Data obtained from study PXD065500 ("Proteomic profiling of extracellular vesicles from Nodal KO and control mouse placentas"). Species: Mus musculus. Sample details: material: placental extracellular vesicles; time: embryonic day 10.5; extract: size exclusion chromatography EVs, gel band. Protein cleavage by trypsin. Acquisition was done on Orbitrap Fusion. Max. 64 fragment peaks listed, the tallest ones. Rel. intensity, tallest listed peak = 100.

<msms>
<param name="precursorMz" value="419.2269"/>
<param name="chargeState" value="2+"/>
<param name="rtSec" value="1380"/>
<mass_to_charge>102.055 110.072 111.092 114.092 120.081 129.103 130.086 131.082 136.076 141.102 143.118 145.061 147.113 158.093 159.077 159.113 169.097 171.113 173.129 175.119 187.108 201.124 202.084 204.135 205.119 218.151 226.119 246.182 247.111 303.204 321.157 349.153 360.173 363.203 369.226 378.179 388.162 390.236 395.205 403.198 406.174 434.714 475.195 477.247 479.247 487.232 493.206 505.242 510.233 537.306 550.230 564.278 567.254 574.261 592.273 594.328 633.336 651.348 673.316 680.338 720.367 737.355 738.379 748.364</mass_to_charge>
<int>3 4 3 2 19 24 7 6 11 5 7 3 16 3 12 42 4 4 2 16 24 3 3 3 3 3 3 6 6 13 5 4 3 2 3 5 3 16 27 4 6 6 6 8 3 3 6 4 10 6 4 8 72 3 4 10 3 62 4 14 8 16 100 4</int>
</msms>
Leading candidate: VSGGFSGVK
Confidence in the match: 0.99
Mods: none
Calculated mass: 836.4392 Da
Order not shown by the fragments: none
Annotated peaks: 147.113 = y1, 246.182 = y2, 303.204 = y3, 390.236 = y4, 537.306 = y5, 594.328 = y6, 651.348 = y7, 738.379 = y8, 187.108 = b2, 592.273 = b7, 129.103 = y1-H2O, 130.086 = y1-NH3, 633.336 = y7-H2O, 720.367 = y8-H2O, 169.097 = b2-H2O, 226.119 = b3-H2O, 574.261 = b7-H2O, 159.113 = a2, 564.278 = a7, 145.061 = int(SG), 202.084 = int(SGG), 349.153 = int(SGGF), 120.081 = immonium F